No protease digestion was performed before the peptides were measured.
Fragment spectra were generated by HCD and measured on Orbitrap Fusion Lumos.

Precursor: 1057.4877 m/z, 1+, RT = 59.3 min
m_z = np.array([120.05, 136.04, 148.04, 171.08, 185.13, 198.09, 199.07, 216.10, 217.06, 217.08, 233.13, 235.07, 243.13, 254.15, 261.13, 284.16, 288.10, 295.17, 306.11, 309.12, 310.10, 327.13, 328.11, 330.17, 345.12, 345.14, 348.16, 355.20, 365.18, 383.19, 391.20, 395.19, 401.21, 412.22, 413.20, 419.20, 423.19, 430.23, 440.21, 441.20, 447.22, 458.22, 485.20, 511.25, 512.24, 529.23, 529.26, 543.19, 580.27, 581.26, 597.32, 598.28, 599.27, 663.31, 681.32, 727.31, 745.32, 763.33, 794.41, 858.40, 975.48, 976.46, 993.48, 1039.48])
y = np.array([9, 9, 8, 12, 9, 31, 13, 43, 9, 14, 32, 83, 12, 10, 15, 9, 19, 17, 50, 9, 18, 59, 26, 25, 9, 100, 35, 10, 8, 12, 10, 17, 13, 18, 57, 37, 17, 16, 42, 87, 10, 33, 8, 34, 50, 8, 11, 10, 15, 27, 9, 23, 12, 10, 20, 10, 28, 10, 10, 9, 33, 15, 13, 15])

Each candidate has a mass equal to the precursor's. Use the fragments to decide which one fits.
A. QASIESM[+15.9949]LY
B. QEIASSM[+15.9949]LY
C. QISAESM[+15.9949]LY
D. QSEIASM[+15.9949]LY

The answer is D. Matching the b and y ions to the spectrum gives 5 for A, 4 for B, 4 for C and 7 for D.

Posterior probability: 0.99
Ion assignments:
b2+	216.10
internal ASM[+15.9949]-H2O	288.10
y2+	295.17
internal ASM[+15.9949]	306.11
internal SEI	330.17
b3+	345.14
internal SM[+15.9949]L	348.16
internal SEIA	401.21
internal IASM[+15.9949]	419.20
a4+	430.23
b4-H2O+	440.21
b4-NH3+	441.20
b4+	458.22
b5-H2O+	511.25
b5-NH3+	512.24
y4+	529.23
b5+	529.26
b6-H2O+	598.28
b6-NH3+	599.27
b7-H2O+	745.32
b7+	763.33
b8-H2O+	858.40
parent-CH4SO+	993.48
parent-H2O+	1039.48